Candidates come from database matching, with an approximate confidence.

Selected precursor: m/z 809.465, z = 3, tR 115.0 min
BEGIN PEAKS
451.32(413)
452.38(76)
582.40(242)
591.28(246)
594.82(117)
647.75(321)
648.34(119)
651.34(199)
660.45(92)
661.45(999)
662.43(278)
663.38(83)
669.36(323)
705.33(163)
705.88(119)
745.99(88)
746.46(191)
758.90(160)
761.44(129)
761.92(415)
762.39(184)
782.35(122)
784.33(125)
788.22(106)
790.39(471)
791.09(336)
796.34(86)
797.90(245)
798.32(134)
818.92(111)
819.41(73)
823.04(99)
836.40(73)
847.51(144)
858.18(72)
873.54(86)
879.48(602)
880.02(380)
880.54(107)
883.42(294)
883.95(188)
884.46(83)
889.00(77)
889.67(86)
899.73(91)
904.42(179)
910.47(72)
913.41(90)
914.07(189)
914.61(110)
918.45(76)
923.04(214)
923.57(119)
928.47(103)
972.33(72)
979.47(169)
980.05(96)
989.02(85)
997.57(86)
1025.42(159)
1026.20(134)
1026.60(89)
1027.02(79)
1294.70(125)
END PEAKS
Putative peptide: [+304.2071]-TLQGLEIELQSQLSMK[+304.2071]
Certainty: 90%
PTMs: a TMTpro tag on the N-terminus and a TMTpro tag on K16
Formula: C94[13C]14H186N22[15N]4O33S
Calculated monoisotopic mass: 2425.3747 Da
Bond coverage: 7 of 15
Assigned peaks:
451.32 y1+
452.38 y1+ isotope
582.40 y2+
594.82 b8++
651.34 b9++ or y3-H2O+
669.36 y3+
758.90 b11++
782.35 y4+
823.04 b12++
879.48 b13++
910.47 y5+
914.07 b14-H2O++
918.45 a6+
923.04 b14++
928.47 b6-H2O+
997.57 y6+

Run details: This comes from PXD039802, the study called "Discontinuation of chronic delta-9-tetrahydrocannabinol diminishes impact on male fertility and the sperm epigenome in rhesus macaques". Sample origin: Macaca mulatta. Sample details: run type: fraction series; material: seminal fluid; mixed conditions: pre-THC, moderate THC, heavy THC and post-discontinuation samples plus pooled reference. Protease used: trypsin. Which instrument? Orbitrap Fusion. Fragment masses are of low resolution, good to about 0.5 m/z.